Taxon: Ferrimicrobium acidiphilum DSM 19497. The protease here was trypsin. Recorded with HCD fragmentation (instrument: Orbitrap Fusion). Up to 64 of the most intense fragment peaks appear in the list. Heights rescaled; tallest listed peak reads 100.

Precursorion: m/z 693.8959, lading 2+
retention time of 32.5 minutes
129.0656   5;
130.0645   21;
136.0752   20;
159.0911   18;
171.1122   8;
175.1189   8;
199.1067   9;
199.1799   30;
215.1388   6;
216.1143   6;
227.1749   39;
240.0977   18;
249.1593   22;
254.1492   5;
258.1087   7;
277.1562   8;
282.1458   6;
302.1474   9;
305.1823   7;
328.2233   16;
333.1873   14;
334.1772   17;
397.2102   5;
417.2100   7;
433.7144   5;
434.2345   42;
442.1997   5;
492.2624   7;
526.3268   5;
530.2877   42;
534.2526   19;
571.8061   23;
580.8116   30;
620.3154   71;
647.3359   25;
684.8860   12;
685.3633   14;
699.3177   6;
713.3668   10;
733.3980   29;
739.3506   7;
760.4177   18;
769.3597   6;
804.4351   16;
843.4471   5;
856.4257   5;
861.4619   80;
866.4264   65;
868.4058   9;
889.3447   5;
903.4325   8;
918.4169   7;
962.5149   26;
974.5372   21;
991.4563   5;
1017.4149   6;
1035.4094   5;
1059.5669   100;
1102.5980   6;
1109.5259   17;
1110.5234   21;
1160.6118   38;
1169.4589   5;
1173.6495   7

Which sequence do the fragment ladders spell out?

The precursor m/z of 693.8959 at charge 2+ translates to a neutral mass of 1385.777 Da.

y series, C-terminal residue first, counted from water plus a proton (19.018):
y(n) 305.1823: +286.1645 = an open gap
y(n) 534.2526: +229.0703 = a gap that may be D + N (this step gives no order)
y(n) 647.3359: +113.0833 = L/I
y(n) 760.4177: +113.0818 = L/I
y(n) 861.4619: +101.0442 = T
y(n) 962.5149: +101.0530 = T
y(n) 1059.5669: +97.0520 = P
y(n) 1160.6118: +101.0449 = T
MH+ - last y ion: 226.17 = perhaps L/I + L/I

The b-ion series, read from the N-terminus, with a start of 1.007 (one proton):
b2 227.1749: +226.1676 = perhaps L/I + L/I
b3 328.2233: +101.0484 = T
b5 526.3268: +198.1035 = a gap that may be P + T (this step gives no order)

The steps fix (226.1676 Da)TPTTLL(229.0703 Da)(286.1645 Da), where a mass stands for residues that they leave open. Any L could be I.

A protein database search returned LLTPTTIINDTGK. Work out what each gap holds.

Gap 226.1676 -> LL (226.168)
Gap 229.0703 -> ND (229.070)
Gap 286.1645 -> TGK (286.164)
Total: 1385.777 Da calculated, 1385.777 Da from the precursor.

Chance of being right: 0.99
Fragment matches: 171.1122 (internal TP-CO), 199.1067 (internal TP), 199.1799 (a2), 215.1388 (internal LT), 227.1749 (b2), 305.1823 (y3), 328.2233 (b3), 526.3268 (b5), 530.2877 (y10++), 534.2526 (y5), 571.8061 (y11-H2O++), 580.8116 (y11++), 647.3359 (y6), 684.8860 (parent-H2O++), 760.4177 (y7), 861.4619 (y8), 962.5149 (y9), 1059.5669 (y10), 1160.6118 (y11)